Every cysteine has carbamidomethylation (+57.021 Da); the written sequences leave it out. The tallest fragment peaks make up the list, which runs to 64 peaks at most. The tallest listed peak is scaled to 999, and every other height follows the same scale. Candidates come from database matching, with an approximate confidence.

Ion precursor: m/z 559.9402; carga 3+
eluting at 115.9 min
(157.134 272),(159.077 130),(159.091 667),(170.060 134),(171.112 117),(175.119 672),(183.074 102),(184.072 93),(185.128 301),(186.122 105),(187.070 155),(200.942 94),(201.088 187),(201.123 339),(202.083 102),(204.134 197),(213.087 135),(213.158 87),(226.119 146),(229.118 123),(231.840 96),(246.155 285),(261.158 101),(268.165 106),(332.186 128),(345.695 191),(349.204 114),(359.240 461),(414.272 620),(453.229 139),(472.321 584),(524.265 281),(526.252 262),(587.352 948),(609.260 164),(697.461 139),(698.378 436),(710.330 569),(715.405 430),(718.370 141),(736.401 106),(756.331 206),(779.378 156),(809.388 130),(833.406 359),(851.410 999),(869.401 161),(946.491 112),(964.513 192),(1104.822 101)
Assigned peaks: 175.119 [y1] | 453.229 [y3] | 524.265 [y4] | 710.330 [y6] | 809.388 [y7] | 187.070 [b2] | 609.260 [b6] | 756.331 [b7] | 869.401 [b8] | 851.410 [b8-H2O] | 159.077 [a2]
Ranking: {"DADVHAFLVGEAFMR": "very strong"}
Modifications: none
Molecular formula: C75H112N20O22S
Backbone bonds with an ion: 8 of 14
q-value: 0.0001
Source protein: Indole-3-glycerol phosphate synthase (trpC, Q1LIH3)
Protein's organism: Cupriavidus metallidurans
Precursor neutral mass: 1676.799 Da
Residues whose order the peaks leave open: D1-A2, D3-A6, G10-E11, F13-M14

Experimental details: The sample was prepared from Cupriavidus metallidurans CH34. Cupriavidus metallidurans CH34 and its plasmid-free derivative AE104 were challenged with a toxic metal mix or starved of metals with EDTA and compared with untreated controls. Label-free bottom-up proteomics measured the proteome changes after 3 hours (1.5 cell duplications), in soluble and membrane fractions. Recorded for this sample: medium: Tris-buffered mineral salt medium with sodium gluconate. The digestion used trypsin. Fragmentation: HCD; instrument: Orbitrap Exploris 480.